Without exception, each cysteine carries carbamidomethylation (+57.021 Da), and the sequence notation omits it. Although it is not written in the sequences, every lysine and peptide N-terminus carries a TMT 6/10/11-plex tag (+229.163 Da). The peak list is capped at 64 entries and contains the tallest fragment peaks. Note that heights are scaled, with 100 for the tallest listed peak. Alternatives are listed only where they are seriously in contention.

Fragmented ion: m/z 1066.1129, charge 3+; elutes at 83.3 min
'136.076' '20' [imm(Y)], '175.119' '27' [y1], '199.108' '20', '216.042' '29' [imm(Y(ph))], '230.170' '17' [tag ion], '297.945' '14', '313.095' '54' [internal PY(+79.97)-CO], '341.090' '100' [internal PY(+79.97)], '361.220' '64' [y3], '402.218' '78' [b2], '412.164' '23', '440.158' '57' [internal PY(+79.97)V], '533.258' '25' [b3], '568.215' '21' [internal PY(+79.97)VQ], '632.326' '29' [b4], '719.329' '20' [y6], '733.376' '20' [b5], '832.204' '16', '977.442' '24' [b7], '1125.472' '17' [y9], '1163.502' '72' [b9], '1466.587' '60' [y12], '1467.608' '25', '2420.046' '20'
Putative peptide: GDMVTEDADPY(+79.97)VQPEDENYENDSVR [high, 90%]
Modified residues: phosphorylation on Y11; Elemental formula: C127[13C]4H196N32[15N]O56PS; Monoisotopic mass: 3195.3067 Da; Precursor mass error: +3.2 ppm; Bond coverage: 11 of 24; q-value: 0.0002; Species: Homo sapiens

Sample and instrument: organism=Homo sapiens. Tryptic digestion, phosphotyrosine immunoprecipitation followed by IMAC enrichment; label-free LC-MS/MS on a Q Exactive. The sample: material: epithelial cells; health: HER2-positive breast cancer; extract: phosphotyrosine immunoprecipitation and IMAC phosphopeptide enrichment. The digestion used trypsin. Instrument: Q Exactive, HCD.